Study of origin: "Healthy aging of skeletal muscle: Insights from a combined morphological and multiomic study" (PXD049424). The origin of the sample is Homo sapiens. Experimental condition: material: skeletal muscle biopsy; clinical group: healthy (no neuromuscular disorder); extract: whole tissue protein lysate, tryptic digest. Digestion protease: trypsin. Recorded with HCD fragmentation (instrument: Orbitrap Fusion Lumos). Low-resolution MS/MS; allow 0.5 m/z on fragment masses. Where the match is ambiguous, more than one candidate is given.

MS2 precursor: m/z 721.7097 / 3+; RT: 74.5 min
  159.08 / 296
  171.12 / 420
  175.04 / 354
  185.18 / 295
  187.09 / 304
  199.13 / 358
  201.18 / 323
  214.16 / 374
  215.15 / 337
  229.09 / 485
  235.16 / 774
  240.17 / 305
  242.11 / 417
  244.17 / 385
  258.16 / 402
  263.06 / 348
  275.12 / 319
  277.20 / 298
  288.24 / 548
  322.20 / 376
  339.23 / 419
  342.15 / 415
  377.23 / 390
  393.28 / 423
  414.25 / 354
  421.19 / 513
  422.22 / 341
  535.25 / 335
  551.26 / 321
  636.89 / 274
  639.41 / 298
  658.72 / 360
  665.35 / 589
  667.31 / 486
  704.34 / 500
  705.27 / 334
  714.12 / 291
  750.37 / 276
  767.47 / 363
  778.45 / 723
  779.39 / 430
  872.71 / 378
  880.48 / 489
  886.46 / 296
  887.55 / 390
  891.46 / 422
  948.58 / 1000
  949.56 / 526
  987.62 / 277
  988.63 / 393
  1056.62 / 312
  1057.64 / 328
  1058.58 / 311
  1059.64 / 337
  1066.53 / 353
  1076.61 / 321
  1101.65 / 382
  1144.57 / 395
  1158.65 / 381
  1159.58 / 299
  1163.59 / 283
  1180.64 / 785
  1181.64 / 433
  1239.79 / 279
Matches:
  AVC[+47.9847]VLKGDGPVQGIINFEQK	0.90
Elemental formula: C94H155N25O31S
Theoretical neutral mass: 2162.1042 Da
Precursor mass error: +1.4 ppm
Explained intensity: 29%
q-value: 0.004
Protein match: Superoxide dismutase [Cu-Zn] (SOD1, P00441)
Position in protein: 5-24
Organism: Homo sapiens
Neutral mass: 2162.107 Da
Order not fixed by the main ion series: A1-V2, L5-V11, G13-I14, Q19-K20
Identified fragments: y8 948.58, y6 778.45, y5 665.35, y8 isotope 949.56, b4 421.19, b17 2+ 880.48, y6 isotope 779.39, b9 or y7 891.46, b2 171.12, b3 322.20, y9 1076.61, y4 551.26, y2 275.12, y13-H2O 2+ 714.12, b15 2+ 750.37, y11 2+ or b13 2+ 636.89